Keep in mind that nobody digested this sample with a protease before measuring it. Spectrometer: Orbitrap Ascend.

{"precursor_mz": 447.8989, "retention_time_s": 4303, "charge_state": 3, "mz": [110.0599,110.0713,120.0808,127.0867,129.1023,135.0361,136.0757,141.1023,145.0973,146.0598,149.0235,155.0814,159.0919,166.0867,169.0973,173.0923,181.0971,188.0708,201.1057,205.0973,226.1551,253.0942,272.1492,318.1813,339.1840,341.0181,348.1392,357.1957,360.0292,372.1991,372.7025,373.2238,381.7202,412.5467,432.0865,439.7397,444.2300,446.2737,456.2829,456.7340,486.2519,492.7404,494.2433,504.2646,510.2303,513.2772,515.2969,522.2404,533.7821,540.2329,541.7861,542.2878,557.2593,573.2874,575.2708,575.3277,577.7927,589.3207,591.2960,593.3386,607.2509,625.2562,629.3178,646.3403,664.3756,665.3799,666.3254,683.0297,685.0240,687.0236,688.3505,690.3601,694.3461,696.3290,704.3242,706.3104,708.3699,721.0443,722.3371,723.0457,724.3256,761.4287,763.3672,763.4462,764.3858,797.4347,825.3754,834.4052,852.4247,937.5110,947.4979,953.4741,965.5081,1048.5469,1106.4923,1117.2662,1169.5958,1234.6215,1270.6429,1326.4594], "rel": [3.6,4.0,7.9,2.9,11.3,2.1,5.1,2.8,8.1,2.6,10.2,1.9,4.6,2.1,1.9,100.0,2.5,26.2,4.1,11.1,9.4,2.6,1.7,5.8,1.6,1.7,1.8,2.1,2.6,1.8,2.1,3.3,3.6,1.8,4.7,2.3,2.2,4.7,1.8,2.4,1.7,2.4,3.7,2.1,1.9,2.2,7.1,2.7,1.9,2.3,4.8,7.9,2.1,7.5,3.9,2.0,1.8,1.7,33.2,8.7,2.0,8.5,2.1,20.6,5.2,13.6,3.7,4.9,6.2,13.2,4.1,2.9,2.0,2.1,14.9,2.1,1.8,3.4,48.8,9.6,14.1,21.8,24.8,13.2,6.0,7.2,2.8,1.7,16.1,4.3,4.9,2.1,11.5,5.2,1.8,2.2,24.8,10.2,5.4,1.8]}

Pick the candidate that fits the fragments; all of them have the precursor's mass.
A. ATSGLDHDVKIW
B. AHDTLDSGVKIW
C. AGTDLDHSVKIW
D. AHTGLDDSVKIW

Chosen: A (ATSGLDHDVKIW).

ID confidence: confident
Identified fragments: 173.0923: b2; 1169.5958: y10; 205.0973: y1; 145.0973: a2; 797.4347: y6; 318.1813: y2; 1270.6429: y11; 541.7861: y9^2+; 446.2737: y3; 159.0919: Imm-W; 110.0713: Imm-H; 456.7340: y7^2+; 513.2772: y8^2+; 504.2646: y8-H2O^2+; 155.0814: b2-H2O; 456.2829: internal DVKI